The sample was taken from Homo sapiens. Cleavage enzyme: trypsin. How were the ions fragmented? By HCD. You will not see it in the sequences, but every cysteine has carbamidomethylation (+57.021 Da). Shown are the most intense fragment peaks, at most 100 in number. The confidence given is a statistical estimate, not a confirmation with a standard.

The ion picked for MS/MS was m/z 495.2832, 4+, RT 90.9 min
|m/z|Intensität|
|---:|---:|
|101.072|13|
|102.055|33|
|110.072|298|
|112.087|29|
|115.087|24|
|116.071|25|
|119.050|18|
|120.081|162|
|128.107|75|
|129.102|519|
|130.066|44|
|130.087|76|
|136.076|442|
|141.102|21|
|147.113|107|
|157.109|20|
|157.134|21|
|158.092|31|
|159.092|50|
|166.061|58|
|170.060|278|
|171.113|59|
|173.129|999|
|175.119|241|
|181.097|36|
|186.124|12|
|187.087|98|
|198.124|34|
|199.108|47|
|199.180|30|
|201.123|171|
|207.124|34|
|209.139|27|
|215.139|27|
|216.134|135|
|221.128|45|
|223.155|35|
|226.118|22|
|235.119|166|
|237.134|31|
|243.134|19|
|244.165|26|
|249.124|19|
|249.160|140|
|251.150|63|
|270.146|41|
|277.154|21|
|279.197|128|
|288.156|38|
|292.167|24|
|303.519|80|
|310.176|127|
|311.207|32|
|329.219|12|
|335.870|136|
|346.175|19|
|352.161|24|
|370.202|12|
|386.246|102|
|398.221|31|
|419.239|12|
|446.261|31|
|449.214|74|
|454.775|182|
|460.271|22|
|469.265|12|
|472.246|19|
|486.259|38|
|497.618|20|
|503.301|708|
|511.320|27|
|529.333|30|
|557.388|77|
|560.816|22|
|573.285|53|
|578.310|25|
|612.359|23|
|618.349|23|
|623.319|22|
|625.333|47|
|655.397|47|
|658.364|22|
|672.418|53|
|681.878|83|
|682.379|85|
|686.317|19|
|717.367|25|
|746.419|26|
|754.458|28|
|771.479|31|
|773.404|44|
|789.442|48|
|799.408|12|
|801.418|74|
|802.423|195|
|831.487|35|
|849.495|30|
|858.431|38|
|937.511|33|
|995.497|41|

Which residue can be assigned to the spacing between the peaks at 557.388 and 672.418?
The two peaks differ by 115.030; this matches aspartate (D), residue mass 115.027.

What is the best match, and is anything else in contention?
{"SLSLSKLEDPHVDIIRR": "confident, 99%"}

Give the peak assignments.
ion	m/z
E immonium	102.055
H immonium	110.072
R-NH3 immonium	112.087
y1-H2O	157.109
y1-NH3	158.092
a2	173.129
y1	175.119
internal SK-H2O	198.124
b2	201.123
internal PH-CO	207.124
internal HV-CO	209.139
internal LE-CO	215.139
internal SK	216.134
internal PH	235.119
internal HV	237.134
internal LE	243.134
b3-H2O	270.146
y4^2+	279.197
b3	288.156
y7^3+	303.519
internal LSK-H2O	311.207
internal LSK	329.219
y8^3+	335.870
internal HVD	352.161
y6^2+	386.246
y7-NH3^2+	446.261
internal DPHV	449.214
y7^2+	454.775
internal KLED	486.259
y12^3+	497.618
y8^2+	503.301
y4	557.388
y9^2+	560.816
y10^2+	625.333
y5	672.418
y11^2+	681.878
y11^2+ iso1	682.379
y6-NH3	754.458
y6	771.479
y13^2+	789.442

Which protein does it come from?
Transmembrane protein 43 (TMEM43, Q9BTV4), residues 205 to 221.